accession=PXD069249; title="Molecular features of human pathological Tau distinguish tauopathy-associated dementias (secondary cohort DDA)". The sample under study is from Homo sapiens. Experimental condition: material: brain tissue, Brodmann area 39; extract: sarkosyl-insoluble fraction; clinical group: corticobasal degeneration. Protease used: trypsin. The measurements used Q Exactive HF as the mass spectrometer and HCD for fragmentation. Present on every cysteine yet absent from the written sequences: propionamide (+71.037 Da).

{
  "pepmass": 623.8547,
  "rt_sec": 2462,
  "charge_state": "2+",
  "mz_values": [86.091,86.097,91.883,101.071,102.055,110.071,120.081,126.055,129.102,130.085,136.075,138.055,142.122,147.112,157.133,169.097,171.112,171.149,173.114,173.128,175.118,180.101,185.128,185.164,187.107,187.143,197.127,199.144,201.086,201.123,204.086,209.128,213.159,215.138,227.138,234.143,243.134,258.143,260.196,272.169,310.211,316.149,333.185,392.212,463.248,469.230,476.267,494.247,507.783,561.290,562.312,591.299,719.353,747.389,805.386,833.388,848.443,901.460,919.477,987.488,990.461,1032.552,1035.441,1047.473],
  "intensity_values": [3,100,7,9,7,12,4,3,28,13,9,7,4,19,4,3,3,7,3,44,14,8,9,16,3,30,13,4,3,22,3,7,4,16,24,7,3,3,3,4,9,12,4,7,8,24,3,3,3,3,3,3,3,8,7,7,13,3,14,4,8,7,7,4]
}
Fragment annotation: 147.112 y1 +K | 234.143 y2 +S | 392.212 y4 +GT | 463.248 y5 +A | 562.312 y6 +V | 747.389 y8 +GQ | 848.443 y9 +T | 919.477 y10 +A | 1032.552 y11 +I | 215.138 b2 +IT | 129.102 y1-H2O | 130.085 y1-NH3 | 901.460 y10-H2O | 507.783 y11-H2O(2+) | 197.127 b2-H2O | 310.211 b3-H2O | 187.143 a2 | 157.133 int. IA-CO | 171.112 int. VA | 185.128 int. IA | 86.097 imm(L/I) | 101.071 imm(Q)
Potential peptides:
  ITIATGQVAGTSK | very strong
Modified residues: none
Formula: C53H95N15O19
Calculated mass: 1245.6929 Da
Backbone bonds with an ion: 9 of 12
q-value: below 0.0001
From protein: Echinoderm microtubule-associated protein-like 1 (EML1, O00423)
Location: 284-296
Taxon: Homo sapiens
Observed mass: 1245.695 Da
Stretches of unproven order: I1-T2, G6-Q7, G10-T11
Looks chimeric with: SLDVNQDSELK (2+, m/z 624.31): 201.123 b2 | 260.196 y2 | 316.149 b3 | 476.267 y4 | 591.299 y5 | 719.353 y6